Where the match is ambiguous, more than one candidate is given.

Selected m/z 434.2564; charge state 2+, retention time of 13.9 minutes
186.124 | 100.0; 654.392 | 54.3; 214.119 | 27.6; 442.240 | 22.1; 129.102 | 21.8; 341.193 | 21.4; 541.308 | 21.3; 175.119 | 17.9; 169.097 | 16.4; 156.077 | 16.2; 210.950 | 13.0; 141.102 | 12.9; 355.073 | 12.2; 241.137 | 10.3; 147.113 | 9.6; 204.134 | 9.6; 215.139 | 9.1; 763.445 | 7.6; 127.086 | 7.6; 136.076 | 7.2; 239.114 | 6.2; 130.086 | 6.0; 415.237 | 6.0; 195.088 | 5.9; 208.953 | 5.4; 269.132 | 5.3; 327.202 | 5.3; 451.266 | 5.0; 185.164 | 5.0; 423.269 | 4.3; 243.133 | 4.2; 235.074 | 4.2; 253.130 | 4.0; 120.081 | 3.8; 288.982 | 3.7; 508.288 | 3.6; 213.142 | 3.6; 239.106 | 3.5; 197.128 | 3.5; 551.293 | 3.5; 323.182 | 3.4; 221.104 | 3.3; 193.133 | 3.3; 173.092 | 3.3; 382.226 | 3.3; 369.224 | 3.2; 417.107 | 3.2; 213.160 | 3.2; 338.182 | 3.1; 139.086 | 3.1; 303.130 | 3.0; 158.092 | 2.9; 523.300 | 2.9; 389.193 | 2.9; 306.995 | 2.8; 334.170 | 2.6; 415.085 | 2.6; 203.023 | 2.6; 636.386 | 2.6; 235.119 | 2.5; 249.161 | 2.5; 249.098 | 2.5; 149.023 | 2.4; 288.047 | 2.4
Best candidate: NVLVTHGK
Assignment confidence: 99%
Molecular formula: C38H66N12O11
Monoisotopic mass: 866.4974 Da
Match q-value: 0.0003
Protein's organism: Homo sapiens
Neutral mass: 866.498 Da
Order taken from the database: N1-V2
Assigned peaks:
y1: 147.113
y2: 204.134
y3: 341.193
y4: 442.240
y5: 541.308
y6: 654.392
b2: 214.119
b3: 327.202
y1-18: 129.102
y1-17: 130.086
y3-18: 323.182
y5-18: 523.300
y6-18: 636.386
a2: 186.124
internal VL-28: 185.164
internal HG: 195.088
internal VL: 213.160
internal TH-18: 221.104
internal TH: 239.114
internal VTH: 338.182
internal LVTH: 451.266

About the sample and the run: Species: Homo sapiens. Experimental condition: strain: MOLM-14; material: cells; genotype: NRAS G12C; extract: multiplexed kinase inhibitor bead enrichment. Peptides were generated by digestion with trypsin. Fragmentation was carried out by HCD, with Q Exactive HF as the instrument.